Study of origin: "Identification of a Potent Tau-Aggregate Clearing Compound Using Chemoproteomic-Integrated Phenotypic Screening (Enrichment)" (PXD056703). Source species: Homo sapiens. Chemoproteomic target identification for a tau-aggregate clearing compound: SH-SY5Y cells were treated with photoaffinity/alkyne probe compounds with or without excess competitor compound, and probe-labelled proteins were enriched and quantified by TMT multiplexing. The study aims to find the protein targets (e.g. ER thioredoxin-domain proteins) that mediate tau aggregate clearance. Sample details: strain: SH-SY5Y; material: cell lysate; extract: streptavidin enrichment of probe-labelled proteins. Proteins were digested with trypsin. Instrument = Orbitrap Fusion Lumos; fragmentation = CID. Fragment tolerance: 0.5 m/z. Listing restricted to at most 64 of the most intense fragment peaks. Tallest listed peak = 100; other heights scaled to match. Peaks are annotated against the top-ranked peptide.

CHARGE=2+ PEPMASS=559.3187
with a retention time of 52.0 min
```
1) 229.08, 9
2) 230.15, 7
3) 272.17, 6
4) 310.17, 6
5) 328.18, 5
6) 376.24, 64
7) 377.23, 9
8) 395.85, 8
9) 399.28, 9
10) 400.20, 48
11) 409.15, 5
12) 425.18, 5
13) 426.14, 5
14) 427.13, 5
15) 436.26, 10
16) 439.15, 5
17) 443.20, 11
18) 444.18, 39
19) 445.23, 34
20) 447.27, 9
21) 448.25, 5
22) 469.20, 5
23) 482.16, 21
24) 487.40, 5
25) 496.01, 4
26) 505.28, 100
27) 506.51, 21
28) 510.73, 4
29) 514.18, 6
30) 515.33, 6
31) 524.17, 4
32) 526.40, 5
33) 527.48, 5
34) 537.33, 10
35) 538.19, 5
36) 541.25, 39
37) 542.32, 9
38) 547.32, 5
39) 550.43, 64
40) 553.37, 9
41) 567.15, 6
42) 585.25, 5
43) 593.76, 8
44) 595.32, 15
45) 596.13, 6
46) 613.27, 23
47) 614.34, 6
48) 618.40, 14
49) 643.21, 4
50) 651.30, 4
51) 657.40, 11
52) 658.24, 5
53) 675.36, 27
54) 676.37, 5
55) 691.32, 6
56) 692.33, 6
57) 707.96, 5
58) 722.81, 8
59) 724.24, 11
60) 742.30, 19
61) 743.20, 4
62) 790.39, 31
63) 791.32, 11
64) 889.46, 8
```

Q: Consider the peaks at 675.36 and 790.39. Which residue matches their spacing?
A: A difference of 115.03 is observed; it matches aspartate (D), residue mass 115.03.

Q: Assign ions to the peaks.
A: y1 +K[+229.1629] = 376.24, y2 +E = 505.28, y3 +L = 618.40, y4 +G = 675.36, y5 +D = 790.39, y6 +V = 889.46, b2 +EV = 229.08, b3 +V = 328.18, b4 +D = 443.20, b6 +GL = 613.27, b7 +E = 742.30, y4-18 = 657.40, y6-18^2 = 436.26, b3-18 = 310.17, b4-18 = 425.18, b5-18 = 482.16, b6-18 = 595.32, b7-18 = 724.24, a6 = 585.25, parent-18^2 = 550.43, y1+i = 377.23, b6-18+i = 596.13, b6+i = 614.34, y4-18+i = 658.24, y4+i = 676.37, b7+i = 743.20, y5+i = 791.32

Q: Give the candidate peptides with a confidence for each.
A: EVVDGLEK[+229.1629] (confidence 99%)

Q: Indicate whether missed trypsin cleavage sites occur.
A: No.

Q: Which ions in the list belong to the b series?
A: b2, b3, b4, b6 and b7.